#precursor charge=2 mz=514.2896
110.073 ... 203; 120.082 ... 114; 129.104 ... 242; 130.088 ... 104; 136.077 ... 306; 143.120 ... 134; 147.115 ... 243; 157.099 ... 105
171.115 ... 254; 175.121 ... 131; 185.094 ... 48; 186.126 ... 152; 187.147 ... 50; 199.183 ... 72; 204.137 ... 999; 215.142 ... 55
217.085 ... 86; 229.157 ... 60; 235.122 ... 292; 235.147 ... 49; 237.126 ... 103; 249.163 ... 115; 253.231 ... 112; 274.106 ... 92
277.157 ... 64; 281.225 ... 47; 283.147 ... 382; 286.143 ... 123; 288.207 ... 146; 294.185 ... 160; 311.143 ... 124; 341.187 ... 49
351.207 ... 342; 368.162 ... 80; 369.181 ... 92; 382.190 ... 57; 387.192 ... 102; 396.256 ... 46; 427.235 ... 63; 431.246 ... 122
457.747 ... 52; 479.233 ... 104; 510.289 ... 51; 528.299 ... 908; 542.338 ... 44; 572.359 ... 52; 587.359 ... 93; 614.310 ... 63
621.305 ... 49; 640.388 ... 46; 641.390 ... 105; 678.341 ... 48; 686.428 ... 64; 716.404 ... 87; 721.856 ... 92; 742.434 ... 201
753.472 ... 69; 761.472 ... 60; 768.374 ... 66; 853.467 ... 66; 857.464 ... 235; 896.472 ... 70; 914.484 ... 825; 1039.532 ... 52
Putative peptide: IGDTLPHFK
P(correct): 99%
Chemical formula: C48H74N12O13
Monoisotopic mass: 1026.5498 Da
Error: +14.4 ppm
Matched intensity: 52%
Bonds covered: 8 of 8
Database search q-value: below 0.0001
Measured neutral mass: 1026.565 Da
Peaks accounted for: 110.073 = imm. H | 120.082 = imm. F | 129.104 = y(1)-H2O | 130.088 = y(1)-NH3 | 143.120 = a(2) | 147.115 = y(1) | 171.115 = b(2) | 187.147 = TL-CO internal | 215.142 = TL internal | 217.085 = DT internal | 235.122 = PH internal | 274.106 = GDT internal | 277.157 = y(2)-NH3 | 286.143 = b(3) | 294.185 = y(2) | 369.181 = b(4)-H2O | 382.190 = PHF internal | 387.192 = b(4) | 431.246 = y(3) | 457.747 = y(8) 2+ | 510.289 = y(4)-H2O | 528.299 = y(4) | 641.390 = y(5) | 742.434 = y(6) | 857.464 = y(7) | 896.472 = y(8)-H2O | 914.484 = y(8)

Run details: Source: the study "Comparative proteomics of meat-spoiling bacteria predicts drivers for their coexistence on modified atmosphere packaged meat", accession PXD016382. Conditions of this sample: material: bacterial cells; medium: meat simulation medium; time: exponential growth phase. Protein cleavage by trypsin. Recorded with HCD fragmentation (instrument: Q Exactive HF-X).